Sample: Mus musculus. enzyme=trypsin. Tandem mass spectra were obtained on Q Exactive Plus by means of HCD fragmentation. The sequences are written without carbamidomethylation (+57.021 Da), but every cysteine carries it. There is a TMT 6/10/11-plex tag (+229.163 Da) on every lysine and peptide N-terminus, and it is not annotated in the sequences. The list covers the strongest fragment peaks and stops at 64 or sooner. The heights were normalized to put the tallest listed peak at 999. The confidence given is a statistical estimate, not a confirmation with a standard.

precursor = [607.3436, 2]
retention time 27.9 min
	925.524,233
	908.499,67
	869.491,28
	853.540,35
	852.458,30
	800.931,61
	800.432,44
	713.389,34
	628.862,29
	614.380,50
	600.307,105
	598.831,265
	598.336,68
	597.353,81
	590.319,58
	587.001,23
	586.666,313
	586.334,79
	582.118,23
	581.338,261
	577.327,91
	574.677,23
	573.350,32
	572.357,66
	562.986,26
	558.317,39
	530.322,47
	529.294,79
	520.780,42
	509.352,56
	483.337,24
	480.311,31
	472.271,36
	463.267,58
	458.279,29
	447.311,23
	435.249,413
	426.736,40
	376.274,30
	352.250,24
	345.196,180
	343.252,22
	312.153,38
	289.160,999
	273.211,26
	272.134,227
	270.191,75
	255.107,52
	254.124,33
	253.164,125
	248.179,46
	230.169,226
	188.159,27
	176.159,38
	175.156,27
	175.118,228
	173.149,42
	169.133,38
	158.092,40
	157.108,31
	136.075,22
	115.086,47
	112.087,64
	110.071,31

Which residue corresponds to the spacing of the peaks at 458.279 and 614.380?
A gap of 156.101 fits arginine (R), residue mass 156.101.

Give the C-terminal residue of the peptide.
Arginine [R].

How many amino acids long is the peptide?
Length: 8 residues.

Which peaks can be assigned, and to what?
| m/z | ion |
|---|---|
| 175.12 | y1 |
| 289.16 | y2 |
| 600.31 | y5 |
| 869.49 | y7 |
| 435.25 | y7^2 |
| 345.20 | b1 |
| 458.28 | b2 |
| 614.38 | b3 |
| 925.52 | b6 |
| 463.27 | b6^2 |
| 157.11 | y1-18 |
| 158.09 | y1-17 |
| 272.13 | y2-17 |
| 852.46 | y7-17 |
| 426.74 | y7-17^2 |
| 597.35 | b3-17 |
| 908.50 | b6-17 |
| 598.34 | precursor-18^2 |
| 598.83 | precursor-17^2 |
| 270.19 | LR internal |
| 312.15 | PVD internal |
| 112.09 | imm R-17 |
| 230.17 | intact tag |

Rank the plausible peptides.
DLRPVDNR
P(correct): 0.90
Competing matches: none in contention

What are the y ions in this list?
y1, y2, y5 and y7.

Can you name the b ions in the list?
b1, b2, b3 and b6.

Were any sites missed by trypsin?
None were missed.